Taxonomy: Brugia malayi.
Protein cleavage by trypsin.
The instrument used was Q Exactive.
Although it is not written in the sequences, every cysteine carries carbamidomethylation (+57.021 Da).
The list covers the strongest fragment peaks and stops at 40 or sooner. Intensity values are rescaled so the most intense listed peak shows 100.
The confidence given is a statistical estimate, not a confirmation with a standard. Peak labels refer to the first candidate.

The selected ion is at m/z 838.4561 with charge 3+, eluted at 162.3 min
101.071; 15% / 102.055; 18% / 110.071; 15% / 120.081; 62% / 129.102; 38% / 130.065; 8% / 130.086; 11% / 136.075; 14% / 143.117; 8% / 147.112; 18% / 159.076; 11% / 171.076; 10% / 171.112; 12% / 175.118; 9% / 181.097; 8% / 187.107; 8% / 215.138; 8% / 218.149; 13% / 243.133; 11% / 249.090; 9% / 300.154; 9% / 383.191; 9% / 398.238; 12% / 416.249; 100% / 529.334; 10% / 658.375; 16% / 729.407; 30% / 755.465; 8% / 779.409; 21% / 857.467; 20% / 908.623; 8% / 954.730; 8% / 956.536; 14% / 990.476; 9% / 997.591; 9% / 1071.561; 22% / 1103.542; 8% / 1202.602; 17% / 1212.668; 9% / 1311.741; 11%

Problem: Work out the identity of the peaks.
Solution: 101.071 [Imm-Q], 102.055 [Imm-E], 129.102 [y1-H2O], 130.086 [y1-NH3], 143.117 [a2], 147.112 [y1], 159.076 [int. GT], 171.112 [b2], 215.138 [int. TI], 218.149 [y2], 243.133 [int. LE], 300.154 [b3], 383.191 [b4-H2O], 398.238 [y4-H2O], 416.249 [y4], 529.334 [y5], 658.375 [y6], 729.407 [y7], 755.465 [b7], 779.409 [b15(2+)], 857.467 [y8], 956.536 [y9], 997.591 [b9], 1071.561 [y10], 1202.602 [y11], 1212.668 [b12], 1311.741 [b13]

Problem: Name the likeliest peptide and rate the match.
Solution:
1. LGETIKLELGTGVMDVQAEIPTAK, probability 99%